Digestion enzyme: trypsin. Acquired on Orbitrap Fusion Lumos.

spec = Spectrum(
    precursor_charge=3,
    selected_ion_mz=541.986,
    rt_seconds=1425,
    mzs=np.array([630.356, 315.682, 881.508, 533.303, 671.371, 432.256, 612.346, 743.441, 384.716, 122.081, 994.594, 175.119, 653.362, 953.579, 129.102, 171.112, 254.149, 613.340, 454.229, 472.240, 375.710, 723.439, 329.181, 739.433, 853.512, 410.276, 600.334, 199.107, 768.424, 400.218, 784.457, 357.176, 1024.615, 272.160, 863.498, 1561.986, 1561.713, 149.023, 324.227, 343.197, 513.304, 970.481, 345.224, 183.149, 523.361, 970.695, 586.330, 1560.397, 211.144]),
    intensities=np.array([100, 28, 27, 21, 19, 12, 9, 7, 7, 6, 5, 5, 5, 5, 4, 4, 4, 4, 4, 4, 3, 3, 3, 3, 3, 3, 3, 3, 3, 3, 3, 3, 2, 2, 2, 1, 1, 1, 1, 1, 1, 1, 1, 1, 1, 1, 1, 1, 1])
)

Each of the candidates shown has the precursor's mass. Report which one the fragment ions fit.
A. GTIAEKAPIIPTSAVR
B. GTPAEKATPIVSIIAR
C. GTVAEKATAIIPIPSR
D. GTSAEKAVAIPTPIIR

It is A, GTIAEKAPIIPTSAVR. Count of matched b and y ions: 18 for A, 2 for B, 3 for C and 2 for D.

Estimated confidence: almost certain
Peak annotations: internal AV at 171.112, y1 at 175.119, internal PI-CO at 183.149, internal PT at 199.107, internal PI at 211.144, b3-H2O at 254.149, b3 at 272.160, y6++ at 315.682, internal PII at 324.227, internal AEK at 329.181, b4 at 343.197, y3 at 345.224, internal PTSA at 357.176, b8-H2O++ at 375.710, b8++ at 384.716, internal AEKA at 400.218, internal KAPI at 410.276, y4 at 432.256, b5-H2O at 454.229, b5 at 472.240, y5 at 533.303, b6 at 600.334, y6-H2O at 612.346, y6 at 630.356, b7-H2O at 653.362, b7 at 671.371, y7 at 743.441, b8 at 768.424, a9 at 853.512, b9-H2O at 863.498, b9 at 881.508, y9 at 953.579, b10 at 994.594, y10 at 1024.615